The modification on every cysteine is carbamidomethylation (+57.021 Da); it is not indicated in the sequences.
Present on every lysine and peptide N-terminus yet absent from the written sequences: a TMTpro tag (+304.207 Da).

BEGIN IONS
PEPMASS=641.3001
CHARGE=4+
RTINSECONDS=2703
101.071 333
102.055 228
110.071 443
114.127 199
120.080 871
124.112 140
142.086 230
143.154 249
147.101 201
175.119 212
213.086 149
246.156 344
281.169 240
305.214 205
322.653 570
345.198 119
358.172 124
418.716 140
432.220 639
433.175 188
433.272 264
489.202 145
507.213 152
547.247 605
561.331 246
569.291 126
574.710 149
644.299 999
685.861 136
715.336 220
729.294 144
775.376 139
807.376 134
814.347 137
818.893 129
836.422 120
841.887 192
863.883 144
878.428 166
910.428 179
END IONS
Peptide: QQQM[Oxidation]VVAHQY[Phospho]SFAPDGEAR - 0.99
Modifications: oxidation on M4 and phosphorylation on Y10
Monoisotopic mass: 2561.1695 Da
Intensity explained: 72%
Backbone bonds with an ion: 13 of 18
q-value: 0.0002
Organism: Homo sapiens
Precursor neutral mass: 2561.171 Da
Matched peaks: [(644.30, "y6"), (120.08, "F immonium"), (432.22, "y4"), (547.25, "y5"), (322.65, "y6++"), (110.07, "H immonium"), (246.16, "y2"), (101.07, "Q immonium"), (433.27, "b1"), (561.33, "b2"), (102.06, "E immonium"), (715.34, "y7"), (175.12, "y1"), (305.21, "tag ion"), (841.89, "b11-H2O++"), (213.09, "int PD"), (863.88, "y15++"), (729.29, "y12++"), (814.35, "y14++"), (685.86, "b9++"), (807.38, "b10++"), (358.17, "y7++"), (836.42, "b4")]

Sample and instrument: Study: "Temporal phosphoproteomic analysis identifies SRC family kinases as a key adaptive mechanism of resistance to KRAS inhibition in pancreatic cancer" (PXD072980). Sample: Homo sapiens. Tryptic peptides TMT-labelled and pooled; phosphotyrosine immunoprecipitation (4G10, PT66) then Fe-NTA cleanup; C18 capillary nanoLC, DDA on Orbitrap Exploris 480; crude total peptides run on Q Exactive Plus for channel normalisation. Experimental condition: material: pancreatic cancer cells. The protein sample was treated with trypsin for digestion. Acquired on Orbitrap Exploris 480 with HCD.